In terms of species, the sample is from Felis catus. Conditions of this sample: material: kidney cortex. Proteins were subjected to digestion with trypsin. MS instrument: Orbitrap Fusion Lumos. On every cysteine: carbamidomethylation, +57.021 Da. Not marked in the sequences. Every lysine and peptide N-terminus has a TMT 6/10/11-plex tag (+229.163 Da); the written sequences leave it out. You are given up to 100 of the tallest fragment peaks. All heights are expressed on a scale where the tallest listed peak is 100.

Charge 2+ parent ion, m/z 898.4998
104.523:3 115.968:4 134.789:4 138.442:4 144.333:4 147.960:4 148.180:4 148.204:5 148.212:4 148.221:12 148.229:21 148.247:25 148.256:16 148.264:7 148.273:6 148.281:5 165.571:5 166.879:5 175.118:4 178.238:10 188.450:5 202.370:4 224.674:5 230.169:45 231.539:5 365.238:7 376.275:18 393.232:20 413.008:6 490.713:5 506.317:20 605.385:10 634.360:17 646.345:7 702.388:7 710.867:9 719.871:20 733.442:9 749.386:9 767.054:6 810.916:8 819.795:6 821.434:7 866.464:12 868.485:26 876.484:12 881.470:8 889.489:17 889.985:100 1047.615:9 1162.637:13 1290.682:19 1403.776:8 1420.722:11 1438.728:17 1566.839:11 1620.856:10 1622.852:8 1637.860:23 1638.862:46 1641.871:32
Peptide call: YLVQTGRDEEK [confident]
Calculated mass: 1794.9882 Da
Precursor error: -1.7 ppm
Bond coverage: 8 of 10
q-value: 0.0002
From protein: Iron-responsive element-binding protein 1 (ACO1, A0ABI7X6T6)
Protein positions: 319-329
Taxon: Felis catus
Measured neutral mass: 1794.985 Da
Order taken from the database: T5-R7
Fragment annotation:
889.99,precursor-NH3^2+
230.17,intact tag
506.32,b2
393.23,b1
1290.68,y9
376.28,y1
889.49,precursor-H2O^2+
634.36,y3
1162.64,b8
1420.72,b10
605.39,b3
733.44,b4
710.87,b10^2+
749.39,y4
1047.62,b7
1403.78,y10
365.24,a1
702.39,y10^2+
646.35,b9^2+